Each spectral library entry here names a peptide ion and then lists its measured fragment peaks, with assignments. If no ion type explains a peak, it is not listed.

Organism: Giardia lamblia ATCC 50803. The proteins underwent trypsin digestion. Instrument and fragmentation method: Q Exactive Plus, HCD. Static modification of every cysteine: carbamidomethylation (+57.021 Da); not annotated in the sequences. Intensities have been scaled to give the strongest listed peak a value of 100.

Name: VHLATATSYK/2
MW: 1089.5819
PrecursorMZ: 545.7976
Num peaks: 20
84.081 22 imm. K-NH3
86.097 31 imm. L/I
110.072 29 imm. H
129.102 40 y_1-H2O
130.086 8 y_1-NH3
136.076 20 imm. Y
147.113 18 y_1
209.140 18 a_2
223.155 7 internal-HL-CO
237.134 100 b_2
251.150 11 internal-HL
310.176 9 y_2
350.218 24 b_3
397.209 9 y_3
496.264 52 y_9++
498.253 5 y_4
569.295 6 y_5
670.342 9 y_6
741.378 35 y_7
854.462 62 y_8
Certainty: very high

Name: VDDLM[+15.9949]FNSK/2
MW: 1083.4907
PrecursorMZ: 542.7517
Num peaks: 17
84.081 19 imm. K-NH3
86.097 100 imm. L/I
104.053 7 imm. M
120.081 43 imm. F
129.102 46 y_1-H2O
130.087 7 y_1-NH3
147.113 15 y_1
187.108 14 a_2
215.103 15 b_2
330.130 11 b_3
348.188 6 y_3
495.257 9 y_4
642.292 9 y_5
806.406 6 y_7-CH4SO
870.399 9 y_7
921.435 8 y_8-CH4SO
985.430 10 y_8
Certainty: very high

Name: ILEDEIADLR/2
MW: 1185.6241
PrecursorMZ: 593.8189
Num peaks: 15
84.045 6 imm. E-H2O
86.097 100 imm. L/I
102.055 6 imm. E
175.119 8 y_1
199.180 26 a_2
215.139 5 internal-LE-CO
227.175 10 b_2
243.133 5 internal-LE
288.203 14 y_2
474.269 4 y_4
587.351 4 y_5
716.396 4 y_6
831.420 7 y_7
960.463 15 y_8
1073.543 5 y_9
Certainty: very high

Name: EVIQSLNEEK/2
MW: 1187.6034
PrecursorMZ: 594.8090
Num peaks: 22
84.045 13 imm. E-H2O
84.081 14 imm. K-NH3
86.097 100 imm. L/I
87.056 5 imm. N
101.071 11 imm. Q
102.055 11 a_1
129.102 26 y_1-H2O
130.086 9 y_1-NH3
147.113 17 y_1
185.165 6 internal-VI-CO
201.123 35 a_2
211.108 5 b_2-H2O
213.160 6 internal-VI
229.118 24 b_2
242.150 11 internal-IQ
519.242 6 y_4
632.325 6 y_5
719.357 27 y_6
829.401 5 y_7-H2O
830.391 14 y_7-NH3
847.411 16 y_7
960.500 11 y_8
Certainty: very high

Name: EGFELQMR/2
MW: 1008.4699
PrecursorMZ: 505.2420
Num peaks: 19
84.045 10 imm. E-H2O
86.097 43 imm. L/I
102.055 25 a_1
120.081 100 imm. F
159.077 3 a_2
169.061 10 b_2-H2O
175.119 19 y_1
187.072 7 b_2
249.124 5 internal-FE-CO
277.118 17 internal-FE
306.159 18 y_2
316.129 8 b_3-H2O
417.189 5 y_3-NH3
434.218 32 y_3
445.172 7 b_4-H2O
547.303 37 y_4
658.336 9 y_5-H2O
676.344 23 y_5
823.414 6 y_6
Certainty: very high

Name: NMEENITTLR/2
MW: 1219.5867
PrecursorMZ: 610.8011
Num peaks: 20
86.097 66 imm. L/I
87.056 13 a_1
102.055 16 imm. E
104.053 18 imm. M
175.119 27 y_1
197.128 14 internal-IT-H2O
215.139 22 internal-IT
218.096 75 a_2
229.064 16 b_2-NH3
246.091 43 b_2
261.090 8 internal-ME
358.105 7 b_3-NH3
375.133 25 b_3
389.251 19 y_3
490.298 52 y_4
603.383 18 y_5
717.425 38 y_6
846.468 59 y_7
957.498 13 y_8-H2O
975.510 100 y_8
Certainty: very high